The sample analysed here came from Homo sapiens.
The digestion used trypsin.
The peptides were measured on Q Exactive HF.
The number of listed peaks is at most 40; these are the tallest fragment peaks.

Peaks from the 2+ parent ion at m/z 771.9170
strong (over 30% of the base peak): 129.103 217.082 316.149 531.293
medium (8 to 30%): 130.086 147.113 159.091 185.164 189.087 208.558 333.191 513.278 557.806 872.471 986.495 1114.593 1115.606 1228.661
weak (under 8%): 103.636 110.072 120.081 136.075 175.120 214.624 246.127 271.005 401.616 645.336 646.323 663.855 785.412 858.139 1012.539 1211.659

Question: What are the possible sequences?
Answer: SEVIKNNLNPTWK
Confidence: almost certain

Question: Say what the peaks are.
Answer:
129.10  y1-H2O
130.09  y1-NH3
147.11  y1
159.09  immonium W
189.09  a2
217.08  b2
316.15  b3
333.19  y2
513.28  y4-H2O
531.29  y4
557.81  y9²⁺
645.34  y5
785.41  b7
872.47  y7
986.50  y8
1012.54  b9
1114.59  y9
1115.61  y9 13C